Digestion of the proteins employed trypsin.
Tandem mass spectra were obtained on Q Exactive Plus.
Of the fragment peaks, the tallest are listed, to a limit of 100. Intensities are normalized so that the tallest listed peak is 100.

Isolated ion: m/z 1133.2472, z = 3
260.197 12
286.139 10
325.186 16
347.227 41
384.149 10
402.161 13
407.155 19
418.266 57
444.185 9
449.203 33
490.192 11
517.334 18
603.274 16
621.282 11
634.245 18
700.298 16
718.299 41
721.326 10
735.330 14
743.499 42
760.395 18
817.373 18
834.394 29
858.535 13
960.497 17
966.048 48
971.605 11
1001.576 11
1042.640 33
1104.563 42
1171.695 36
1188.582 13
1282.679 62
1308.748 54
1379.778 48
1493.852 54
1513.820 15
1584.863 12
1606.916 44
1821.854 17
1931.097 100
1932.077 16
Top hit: YGIDATNVGDEGGFAPNILNAHEALDLLVASIK
Match confidence: confident, 99%
Could also be: none in contention
Chemical formula: C151H237N39O50
Precursor error: -0.1 ppm
Intensity explained: 79%
Protein: Enolase (ENO, A0A509AQ68)
Protein positions: 208-240
Organism: Plasmodium berghei
Measured neutral mass: 3396.720 Da
Order not shown by the fragments: Y1-D4, A5-T6, G9-F14, P16-I18, I32-K33
Identified fragments: 260.197 y2, 347.227 y3, 418.266 y4, 517.334 y5, 743.499 y7, 858.535 y8, 971.605 y9, 1042.640 y10, 1171.695 y11, 1308.748 y12, 1379.778 y13, 1493.852 y14, 1606.916 y15, 1931.097 y18, 966.048 y18 2+, 1001.576 y19 2+, 1282.679 y25 2+, 449.203 b4, 621.282 b6, 735.330 b7, 834.394 b8, 603.274 b6-H2O, 718.299 b7-NH3, 817.373 b8-NH3, 286.139 int GID, 325.186 int PNI, 402.161 int DATN